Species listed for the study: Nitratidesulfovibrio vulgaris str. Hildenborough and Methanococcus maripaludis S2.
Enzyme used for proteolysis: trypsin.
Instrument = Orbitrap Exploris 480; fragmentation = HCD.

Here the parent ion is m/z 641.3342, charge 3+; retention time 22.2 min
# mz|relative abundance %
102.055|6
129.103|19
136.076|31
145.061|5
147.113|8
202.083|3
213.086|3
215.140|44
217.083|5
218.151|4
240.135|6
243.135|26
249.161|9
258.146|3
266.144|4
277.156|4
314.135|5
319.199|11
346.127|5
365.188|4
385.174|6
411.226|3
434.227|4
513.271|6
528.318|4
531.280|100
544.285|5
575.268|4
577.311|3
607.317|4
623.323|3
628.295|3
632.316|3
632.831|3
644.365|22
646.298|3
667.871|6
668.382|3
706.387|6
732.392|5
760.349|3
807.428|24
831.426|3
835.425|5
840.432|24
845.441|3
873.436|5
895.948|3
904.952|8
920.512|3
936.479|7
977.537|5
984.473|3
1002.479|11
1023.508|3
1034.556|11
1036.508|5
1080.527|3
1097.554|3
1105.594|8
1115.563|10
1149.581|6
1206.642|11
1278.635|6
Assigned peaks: 147.113 -> y1 +K, 218.151 -> y2 +A, 319.199 -> y3 +T, 434.227 -> y4 +D, 531.280 -> y5 +P, 266.144 -> y5^2+, 644.365 -> y6 +I, 807.428 -> y7 +Y, 920.512 -> y8 +L, 977.537 -> y9 +G, 1034.556 -> y10 +G, 1105.594 -> y11 +A, 1206.642 -> y12 +T, 667.871 -> y13^2+ +K, 732.392 -> y14^2+ +E, 840.432 -> y16^2+ +SE, 904.952 -> y17^2+ +E, 243.135 -> b2 +LE, 1002.479 -> b10, 1115.563 -> b11 +L, 1278.635 -> b12 +Y, 129.103 -> y1-18, 513.271 -> y5-18, 831.426 -> y16-18^2+, 895.948 -> y17-18^2+, 984.473 -> b10-18, 1097.554 -> b11-18, 215.140 -> a2, 213.086 -> internal-PD, 217.083 -> internal-ES, 240.135 -> internal-EK-18, 249.161 -> internal-LY-28, 258.146 -> internal-EK, 277.156 -> internal-LY, 314.135 -> internal-PDT, 346.127 -> internal-ESE, 385.174 -> internal-PDTA, 102.055 -> imm. E, 136.076 -> imm. Y
Sequence: LESEEKTAGGLYIPDTAK 0.99
Modified residues: none
Molecular formula: C84H136N20O31
Calculated mass: 1920.9680 Da
Explained intensity: 83%
Bonds covered: 16 of 17
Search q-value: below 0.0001
Order taken from the database: S3-E4